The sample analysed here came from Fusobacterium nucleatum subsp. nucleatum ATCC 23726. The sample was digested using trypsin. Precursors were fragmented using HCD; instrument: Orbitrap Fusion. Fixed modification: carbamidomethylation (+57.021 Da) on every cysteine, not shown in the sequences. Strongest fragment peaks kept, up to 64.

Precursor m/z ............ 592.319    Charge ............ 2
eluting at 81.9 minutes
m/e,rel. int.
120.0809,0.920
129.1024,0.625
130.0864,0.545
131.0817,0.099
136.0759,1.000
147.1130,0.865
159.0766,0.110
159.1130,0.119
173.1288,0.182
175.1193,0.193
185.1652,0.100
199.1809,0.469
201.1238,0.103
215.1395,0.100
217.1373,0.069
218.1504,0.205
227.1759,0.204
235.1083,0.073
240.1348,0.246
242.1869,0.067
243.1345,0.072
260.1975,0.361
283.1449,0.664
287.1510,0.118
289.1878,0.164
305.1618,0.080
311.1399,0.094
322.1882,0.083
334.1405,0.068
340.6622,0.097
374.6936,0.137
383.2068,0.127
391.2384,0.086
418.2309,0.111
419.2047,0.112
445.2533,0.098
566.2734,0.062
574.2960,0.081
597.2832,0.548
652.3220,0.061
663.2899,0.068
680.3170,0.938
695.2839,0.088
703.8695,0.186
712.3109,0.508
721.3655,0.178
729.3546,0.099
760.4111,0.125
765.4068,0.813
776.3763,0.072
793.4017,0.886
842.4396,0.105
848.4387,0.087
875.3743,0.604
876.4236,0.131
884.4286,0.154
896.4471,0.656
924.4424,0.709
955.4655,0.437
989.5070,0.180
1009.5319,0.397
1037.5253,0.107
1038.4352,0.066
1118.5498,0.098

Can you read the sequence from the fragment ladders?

The precursor is at m/z 592.319, its charge is 2+, and its neutral mass is 1182.623 Da.

y-ion series, C-terminus onward, starting at 19.018 (water plus a proton):
y1 147.1130: +128.0952 = K
y2 260.1975: +113.0845 = L/I
y3 391.2384: +131.0409 = M
Subtracting the last y ion from MH+: 792.39 = residues not identified by this step

We read the b series from the N-terminus, starting from a proton (1.007):
b ion 419.2047: +418.1974 = residues not identified by this step
b ion 566.2734: +147.0687 = F
b ion 680.3170: +114.0436 = N
b ion 793.4017: +113.0847 = L/I
b ion 924.4424: +131.0407 = M
b ion 1037.5253: +113.0829 = L/I
The gap from the last b ion to the whole peptide (MH+, less water) is 128.09, which corresponds to K

Together the steps give <gap 418.1974>FNLMLK, with each open stretch written as its mass. L is written for L/I.

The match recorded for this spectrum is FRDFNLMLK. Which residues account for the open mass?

FRD weighs 418.196, for the gap of 418.1974.
Whole peptide: calculated 1182.622 Da, measured 1182.623.

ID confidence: firm, 99%
Fragment annotation: immonium F (120.0809) | y1-18 (129.1024) | y1-17 (130.0864) | y1 (147.1130) | y2-18 (242.1869) | y2 (260.1975) | b2-17 (287.1510) | b5^2+ (340.6622) | y3 (391.2384) | b3 (419.2047) | b4 (566.2734) | a5 (652.3220) | b5-17 (663.2899) | b5 (680.3170) | a6 (765.4068) | b6-17 (776.3763) | b6 (793.4017) | a7 (896.4471) | b7 (924.4424) | a8 (1009.5319) | b8 (1037.5253)
Probable co-eluting peptide: IIAYFENVGR/2 at m/z 591.32, with y1 (175.1193) | b2 (227.1759) | y4 (445.2533) | y5 (574.2960) | y6 (721.3655) | y7 (884.4286) | y8 (955.4655)